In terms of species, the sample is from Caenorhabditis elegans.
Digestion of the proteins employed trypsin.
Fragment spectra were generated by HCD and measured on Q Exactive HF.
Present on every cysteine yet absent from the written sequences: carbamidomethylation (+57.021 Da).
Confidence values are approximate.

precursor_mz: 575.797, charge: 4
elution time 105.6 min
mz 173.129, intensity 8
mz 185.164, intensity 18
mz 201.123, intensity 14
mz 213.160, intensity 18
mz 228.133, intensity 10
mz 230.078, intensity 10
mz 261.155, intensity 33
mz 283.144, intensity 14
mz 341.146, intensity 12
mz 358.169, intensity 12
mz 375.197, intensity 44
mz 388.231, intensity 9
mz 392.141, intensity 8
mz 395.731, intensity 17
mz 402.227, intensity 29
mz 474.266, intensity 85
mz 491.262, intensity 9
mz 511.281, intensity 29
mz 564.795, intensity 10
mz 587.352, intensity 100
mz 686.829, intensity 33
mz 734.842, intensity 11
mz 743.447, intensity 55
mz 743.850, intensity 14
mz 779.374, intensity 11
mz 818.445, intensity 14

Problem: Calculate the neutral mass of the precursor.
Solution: It comes to 2299.159 Da, via (m/z − 1.00728) × 4.

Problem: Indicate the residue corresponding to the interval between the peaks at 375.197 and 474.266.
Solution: The separation is 99.069, consistent with valine (V) at residue mass 99.068.

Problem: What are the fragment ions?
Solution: y2 +NK at 261.155, y3 +N at 375.197, y4 +V at 474.266, y5 +I at 587.352, y7 +GV at 743.447, b7 at 818.445, b8^2+ +Y at 491.262, b9^2+ +F at 564.795, b11^2+ +ED at 686.829, b12^2+ +N at 743.850, b13^2+ +A at 779.374, y3-NH3 at 358.169, b12-H2O^2+ at 734.842, int VI-CO at 185.164, int VI at 213.160, int AGV at 228.133, int DN at 230.078

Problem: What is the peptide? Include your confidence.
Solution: RKDGTFIYFEDNAGVIVNNK
Est. probability: 99%
Alternatives: none found

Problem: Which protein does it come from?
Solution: Large ribosomal subunit protein uL14 (rpl-23, P48158), residues 90 to 109.

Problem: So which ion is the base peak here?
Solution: It is y5 at m/z 587.352: the last 5 residues (IVNNK), charge 1+.

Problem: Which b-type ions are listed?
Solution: b7, b8, b9, b11, b12 and b13.